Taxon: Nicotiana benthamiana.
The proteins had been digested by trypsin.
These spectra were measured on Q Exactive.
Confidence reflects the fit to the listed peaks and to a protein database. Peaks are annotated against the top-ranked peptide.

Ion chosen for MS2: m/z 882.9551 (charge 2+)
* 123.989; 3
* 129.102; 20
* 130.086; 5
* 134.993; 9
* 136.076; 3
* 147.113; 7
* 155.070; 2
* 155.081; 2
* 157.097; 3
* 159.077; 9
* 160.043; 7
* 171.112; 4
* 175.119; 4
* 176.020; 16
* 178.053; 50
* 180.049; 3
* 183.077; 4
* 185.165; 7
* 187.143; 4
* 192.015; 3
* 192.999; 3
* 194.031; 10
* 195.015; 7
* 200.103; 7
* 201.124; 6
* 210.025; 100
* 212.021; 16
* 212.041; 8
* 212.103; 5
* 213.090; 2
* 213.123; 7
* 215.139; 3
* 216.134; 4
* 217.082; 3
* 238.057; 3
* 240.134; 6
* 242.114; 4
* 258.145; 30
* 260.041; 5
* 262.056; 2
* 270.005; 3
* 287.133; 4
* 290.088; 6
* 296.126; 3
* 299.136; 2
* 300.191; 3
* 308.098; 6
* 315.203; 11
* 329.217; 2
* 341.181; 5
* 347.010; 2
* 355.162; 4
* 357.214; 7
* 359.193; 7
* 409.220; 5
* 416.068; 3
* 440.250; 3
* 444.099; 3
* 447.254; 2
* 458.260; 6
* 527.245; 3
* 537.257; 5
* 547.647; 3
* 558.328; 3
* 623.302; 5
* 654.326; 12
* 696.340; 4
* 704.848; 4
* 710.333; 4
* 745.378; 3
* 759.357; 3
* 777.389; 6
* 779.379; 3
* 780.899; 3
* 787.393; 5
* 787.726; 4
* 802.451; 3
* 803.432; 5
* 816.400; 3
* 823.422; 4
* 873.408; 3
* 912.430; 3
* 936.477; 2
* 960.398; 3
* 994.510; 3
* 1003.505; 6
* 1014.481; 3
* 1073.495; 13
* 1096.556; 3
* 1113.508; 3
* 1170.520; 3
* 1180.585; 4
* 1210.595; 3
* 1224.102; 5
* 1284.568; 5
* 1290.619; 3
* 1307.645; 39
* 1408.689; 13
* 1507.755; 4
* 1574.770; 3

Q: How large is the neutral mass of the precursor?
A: By the relation M = (m/z − 1.00728) × 2, M is 1763.896 Da.

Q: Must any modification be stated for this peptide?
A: No modifications to list.

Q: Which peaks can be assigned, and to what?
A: 147.113 -> y1 | 623.302 -> y5 | 710.333 -> y6 | 823.422 -> y7 | 1096.556 -> y10 | 1210.595 -> y11 | 1307.645 -> y12 | 654.326 -> y12^2 | 1408.689 -> y13 | 704.848 -> y13^2 | 1507.755 -> y14 | 159.077 -> b2 | 258.145 -> b3 | 357.214 -> b4 | 458.260 -> b5 | 129.102 -> y1-18 | 130.086 -> y1-17 | 1290.619 -> y12-17 | 696.340 -> y13-17^2 | 745.378 -> y14-18^2 | 240.134 -> b3-18 | 440.250 -> b5-18 | 329.217 -> a4 | 299.136 -> internal PNS | 300.191 -> internal VVT

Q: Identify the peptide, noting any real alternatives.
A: SAVVTPNSSVLSEEAFK - 99%